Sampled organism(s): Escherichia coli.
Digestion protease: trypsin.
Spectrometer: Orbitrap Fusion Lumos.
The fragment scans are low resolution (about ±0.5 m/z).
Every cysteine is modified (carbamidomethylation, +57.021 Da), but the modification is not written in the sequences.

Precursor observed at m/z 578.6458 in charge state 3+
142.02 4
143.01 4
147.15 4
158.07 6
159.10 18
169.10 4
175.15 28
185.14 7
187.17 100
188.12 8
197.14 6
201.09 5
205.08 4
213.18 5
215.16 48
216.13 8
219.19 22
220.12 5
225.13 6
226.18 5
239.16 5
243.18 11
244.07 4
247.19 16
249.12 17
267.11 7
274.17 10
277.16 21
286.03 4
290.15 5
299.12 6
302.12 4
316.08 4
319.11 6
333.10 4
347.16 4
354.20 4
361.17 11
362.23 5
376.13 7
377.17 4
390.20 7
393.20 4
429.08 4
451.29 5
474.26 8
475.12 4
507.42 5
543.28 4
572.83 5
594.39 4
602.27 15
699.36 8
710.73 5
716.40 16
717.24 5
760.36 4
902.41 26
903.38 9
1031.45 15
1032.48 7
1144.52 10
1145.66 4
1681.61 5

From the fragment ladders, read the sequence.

Precursor neutral mass is 1732.916 Da (m/z 578.6458, charge state 3+).

y series read C-terminus first; origin at water plus a proton (19.018):
y1 175.15: +156.13 = R
y2 290.15: +115.00 = D
y3 361.17: +71.02 = A
y4 474.26: +113.09 = L/I
y5 602.27: +128.01 = K/Q
y6 716.40: +114.13 = N
y7 902.41: +186.01 = W
y8 1031.45: +129.04 = E
y9 1144.52: +113.07 = L/I
Taking the last y ion from MH+ leaves 589.40 = a stretch that the mass alone does not identify

These steps get as far as [589.40 Da]LEWN(K/Q)LADR, leaving the gaps open. Each L may be isoleucine.

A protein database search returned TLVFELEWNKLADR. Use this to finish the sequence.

589.40 = TLVFE (calculated 589.311)
Peptide mass: 1732.915 Da (calculated).

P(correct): 0.99
Peak identities:
- 175.15: y1
- 290.15: y2
- 361.17: y3
- 474.26: y4
- 602.27: y5
- 716.40: y6
- 902.41: y7
- 1031.45: y8
- 1144.52: y9
- 710.73: y11^2
- 760.36: y12^2
- 215.16: b2
- 158.07: y1-NH3
- 699.36: y6-NH3
- 197.14: b2-H2O
- 187.17: a2
- 159.10: immonium W
- 717.24: y6 isotope
- 903.38: y7 isotope
- 1032.48: y8 isotope
- 1145.66: y9 isotope